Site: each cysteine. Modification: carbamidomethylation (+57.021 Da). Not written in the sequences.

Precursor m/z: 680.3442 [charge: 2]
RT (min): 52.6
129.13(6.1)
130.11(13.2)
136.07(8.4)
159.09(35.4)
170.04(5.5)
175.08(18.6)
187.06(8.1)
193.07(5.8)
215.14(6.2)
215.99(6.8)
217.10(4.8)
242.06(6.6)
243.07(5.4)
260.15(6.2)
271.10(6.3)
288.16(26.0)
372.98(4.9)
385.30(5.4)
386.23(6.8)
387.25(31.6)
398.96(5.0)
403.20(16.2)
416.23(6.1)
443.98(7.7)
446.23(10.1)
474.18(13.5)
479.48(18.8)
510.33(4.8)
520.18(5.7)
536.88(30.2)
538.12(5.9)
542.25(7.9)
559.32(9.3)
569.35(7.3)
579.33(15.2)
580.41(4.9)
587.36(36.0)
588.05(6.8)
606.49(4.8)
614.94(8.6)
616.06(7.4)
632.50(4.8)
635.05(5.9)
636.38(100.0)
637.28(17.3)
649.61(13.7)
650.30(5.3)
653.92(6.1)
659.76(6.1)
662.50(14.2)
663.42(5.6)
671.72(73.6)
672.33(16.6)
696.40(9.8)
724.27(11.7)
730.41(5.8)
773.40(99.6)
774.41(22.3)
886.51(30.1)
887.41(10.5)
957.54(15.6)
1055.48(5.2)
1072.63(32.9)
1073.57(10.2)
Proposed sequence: WTDALHGYQIR
Match probability: 99%
Mods: none
Chemical formula: C62H90N18O17
Calculated mass: 1358.6731 Da
Matched intensity: 72%
Bonds covered: 8 of 10
Residues the ladder does not order: W1-T2, Q9-I10
Peak labels: imm(Y) (136.07), y1 (175.08), a2 (260.15), b2 or y2 (288.16), b3-H2O (385.30), y6++ (387.25), b3 (403.20), y3 (416.23), y7++ (443.98), a4 (446.23), b4 (474.18), y8++ (479.48), y9++ or b9++ (536.88), a5 (559.32), b5-H2O (569.35), y4 (579.33), y4 M+1 (580.41), b5 or y10++ (587.36), y5 (636.38), y5 M+1 (637.28), p-H2O++ (671.72), a6 (696.40), b6 (724.27), y6 (773.40), y6 M+1 (774.41), y7 (886.51), y7 M+1 (887.41), y8 (957.54), y9 (1072.63), y9 M+1 (1073.57)

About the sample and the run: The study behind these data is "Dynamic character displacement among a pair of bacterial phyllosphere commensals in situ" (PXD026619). Species in the dataset: Rhizobium sp. Leaf68 and Sphingomonas sp. Leaf257. Proteolysis: trypsin. MS2 spectra: HCD, acquired on Orbitrap Fusion. Fragment tolerance: 0.5 m/z.